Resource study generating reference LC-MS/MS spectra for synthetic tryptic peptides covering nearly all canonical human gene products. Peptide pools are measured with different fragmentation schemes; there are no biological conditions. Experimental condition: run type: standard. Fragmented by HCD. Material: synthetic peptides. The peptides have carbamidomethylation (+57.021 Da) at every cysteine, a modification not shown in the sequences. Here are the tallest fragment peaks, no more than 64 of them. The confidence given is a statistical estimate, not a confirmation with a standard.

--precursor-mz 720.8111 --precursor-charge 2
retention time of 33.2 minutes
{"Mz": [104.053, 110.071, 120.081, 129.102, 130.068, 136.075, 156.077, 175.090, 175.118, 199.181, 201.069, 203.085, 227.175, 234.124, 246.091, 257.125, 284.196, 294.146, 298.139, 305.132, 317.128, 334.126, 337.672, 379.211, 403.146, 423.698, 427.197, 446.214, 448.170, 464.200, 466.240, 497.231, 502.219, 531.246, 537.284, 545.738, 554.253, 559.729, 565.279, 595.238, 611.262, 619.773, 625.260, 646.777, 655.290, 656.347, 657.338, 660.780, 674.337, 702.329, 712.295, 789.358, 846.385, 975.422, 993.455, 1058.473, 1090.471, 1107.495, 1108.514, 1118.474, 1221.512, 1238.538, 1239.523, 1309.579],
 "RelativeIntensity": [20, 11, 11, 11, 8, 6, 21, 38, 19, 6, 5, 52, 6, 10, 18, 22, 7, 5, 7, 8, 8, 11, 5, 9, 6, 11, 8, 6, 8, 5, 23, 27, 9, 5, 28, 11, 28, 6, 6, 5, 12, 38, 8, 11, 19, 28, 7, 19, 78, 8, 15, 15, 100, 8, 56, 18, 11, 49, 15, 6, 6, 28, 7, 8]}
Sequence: MAMNFGDHASGFR - 99%
Modified residues: none
Chemical formula: C61H89N19O18S2
Monoisotopic mass: 1439.6074 Da
Mass error: +0.1 ppm
Matched intensity: 73%
Cleavages seen: 11 of 12
Observed mass: 1439.608 Da
Peaks accounted for: 175.118 (y1 +R); 379.211 (y3 +GF); 466.240 (y4 +S); 537.284 (y5 +A); 674.337 (y6 +H); 337.672 (y6++); 789.358 (y7 +D); 846.385 (y8 +G); 423.698 (y8++); 993.455 (y9 +F); 497.231 (y9++); 1107.495 (y10 +N); 554.253 (y10++); 1238.538 (y11 +M); 619.773 (y11++); 1309.579 (y12 +A); 655.290 (y12++); 203.085 (b2 +MA); 334.126 (b3 +M); 448.170 (b4 +N); 595.238 (b5 +F); 1090.471 (y10-NH3); 545.738 (y10-NH3++); 1221.512 (y11-NH3); 611.262 (y11-NH3++); 646.777 (y12-NH3++); 175.090 (a2); 712.295 (precursor-NH3++); 246.091 (int MN); 317.128 (int AMN); 464.200 (int AMNF); 104.053 (imm(M)); 110.071 (imm(H)); 120.081 (imm(F))